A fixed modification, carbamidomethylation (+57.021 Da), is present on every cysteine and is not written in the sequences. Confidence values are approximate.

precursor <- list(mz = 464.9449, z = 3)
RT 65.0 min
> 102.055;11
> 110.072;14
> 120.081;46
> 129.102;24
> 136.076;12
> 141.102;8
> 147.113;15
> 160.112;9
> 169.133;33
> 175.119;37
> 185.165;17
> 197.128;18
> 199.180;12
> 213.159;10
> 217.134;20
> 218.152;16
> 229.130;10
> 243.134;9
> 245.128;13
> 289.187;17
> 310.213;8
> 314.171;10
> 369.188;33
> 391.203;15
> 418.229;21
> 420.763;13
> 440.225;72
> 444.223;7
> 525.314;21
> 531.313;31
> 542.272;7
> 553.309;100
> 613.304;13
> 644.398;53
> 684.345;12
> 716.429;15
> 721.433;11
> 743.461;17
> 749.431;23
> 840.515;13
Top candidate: RPDALPVLLEAAK (secure)
Formula: C63H109N17O18 | Monoisotopic mass: 1391.8136 Da | Cleavages seen: 10 of 12 | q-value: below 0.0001 | Protein's organism: Myxococcus xanthus | Neutral mass: 1391.813 Da
Fragment ions: 102.055 (Imm-E), 129.102 (y_1-H2O), 147.113 (y_1), 169.133 (internal-PV-CO), 185.165 (internal-VL-CO), 197.128 (internal-PV), 213.159 (internal-VL), 218.152 (y_2), 243.134 (internal-LE), 289.187 (y_3), 310.213 (internal-LPV), 314.171 (internal-LEA), 369.188 (b_3), 418.229 (y_4), 420.763 (y_8^2), 440.225 (b_4), 525.314 (a_5), 531.313 (y_5), 553.309 (b_5), 644.398 (y_6), 721.433 (a_7), 743.461 (y_7), 749.431 (b_7), 840.515 (y_8)

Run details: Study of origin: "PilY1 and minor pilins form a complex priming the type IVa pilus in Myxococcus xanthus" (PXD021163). Sample origin: Myxococcus xanthus DK 1622. Experimental condition: strain: DK1622 derivative. Digestion was done with trypsin. Mass spectrometer: Q Exactive.